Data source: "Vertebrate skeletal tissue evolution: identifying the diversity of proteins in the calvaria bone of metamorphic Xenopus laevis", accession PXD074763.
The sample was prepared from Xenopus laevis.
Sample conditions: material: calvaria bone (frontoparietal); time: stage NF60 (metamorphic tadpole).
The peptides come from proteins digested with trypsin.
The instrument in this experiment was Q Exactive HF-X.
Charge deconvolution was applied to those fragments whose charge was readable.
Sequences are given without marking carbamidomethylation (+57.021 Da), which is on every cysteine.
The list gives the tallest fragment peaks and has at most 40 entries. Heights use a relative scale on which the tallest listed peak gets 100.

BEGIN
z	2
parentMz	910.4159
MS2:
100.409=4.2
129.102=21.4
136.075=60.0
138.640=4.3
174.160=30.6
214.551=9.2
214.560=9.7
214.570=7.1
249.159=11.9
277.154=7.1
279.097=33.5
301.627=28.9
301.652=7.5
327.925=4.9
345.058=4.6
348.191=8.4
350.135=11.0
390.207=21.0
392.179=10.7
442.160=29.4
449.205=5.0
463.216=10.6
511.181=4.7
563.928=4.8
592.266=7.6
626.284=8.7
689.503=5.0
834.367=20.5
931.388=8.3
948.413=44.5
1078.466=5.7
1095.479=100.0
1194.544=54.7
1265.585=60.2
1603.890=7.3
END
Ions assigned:
* 390.207 = y_3 +NTR
* 592.266 = y_5 +SD
* 834.367 = y_8 +GGQ
* 948.413 = y_9 +N
* 1095.479 = y_10 +F
* 1194.544 = y_11 +V
* 1265.585 = y_12 +A
* 279.097 = b_2 +YD
* 442.160 = b_3 +Y
* 626.284 = b_5 +LA
* 931.388 = y_9-NH3
* 249.159 = internal-YL-CO
* 277.154 = internal-YL
* 348.191 = internal-YLA
* 392.179 = internal-DYL
* 463.216 = internal-DYLA
* 136.075 = Imm-Y
Call: YDYLAVFNGGQSDNTR, probability 99%
Elemental formula: C79H114N22O28
Calculated monoisotopic mass: 1818.8173 Da
Precursor error: -0.0 ppm
Explained intensity: 74%
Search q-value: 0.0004
Measured neutral mass: 1818.817 Da
Order not fixed by the main ion series: Y1-D2, G9-Q11, S12-D13, N14-R16